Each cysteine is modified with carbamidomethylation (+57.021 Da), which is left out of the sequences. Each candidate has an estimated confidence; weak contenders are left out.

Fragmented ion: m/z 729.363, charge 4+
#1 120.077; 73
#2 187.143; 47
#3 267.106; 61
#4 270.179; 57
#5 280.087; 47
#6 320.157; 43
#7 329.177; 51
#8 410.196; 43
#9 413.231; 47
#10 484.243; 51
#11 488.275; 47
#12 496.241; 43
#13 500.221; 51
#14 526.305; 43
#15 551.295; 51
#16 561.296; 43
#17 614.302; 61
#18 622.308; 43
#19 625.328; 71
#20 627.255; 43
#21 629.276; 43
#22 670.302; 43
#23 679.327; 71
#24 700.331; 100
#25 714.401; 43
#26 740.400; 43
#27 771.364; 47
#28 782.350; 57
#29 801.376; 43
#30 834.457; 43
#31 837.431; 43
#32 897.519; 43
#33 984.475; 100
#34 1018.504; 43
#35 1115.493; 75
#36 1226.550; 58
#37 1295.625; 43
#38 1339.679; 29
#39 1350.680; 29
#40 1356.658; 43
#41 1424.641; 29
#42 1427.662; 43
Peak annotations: {"120.077": "Imm-F", "320.157": "b3+", "410.196": "y6-H2O++", "670.302": "y10-NH3++", "700.331": "y5+", "771.364": "y12++", "984.475": "y7+", "1115.493": "y8+", "1226.550": "y9-NH3+", "1356.658": "y10+", "1427.662": "y11+"}
Assignment: TAFVTLLNGEQAQNAIQMFHQYSFR (90%)
Calculated monoisotopic mass: 2913.4232 Da
Share of listed intensity explained: 31%
From protein: Ribonucleoprotein PTB-binding 2 (RAVER2, Q9HCJ3)
Observed mass: 2913.423 Da

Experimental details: Species sampled: Homo sapiens. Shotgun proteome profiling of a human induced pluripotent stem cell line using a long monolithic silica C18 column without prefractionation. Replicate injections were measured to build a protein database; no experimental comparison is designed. The sample: material: induced pluripotent stem cells; strain: 32R1-P32. The peptides come from proteins digested with trypsin. Instrument = TripleTOF 5600.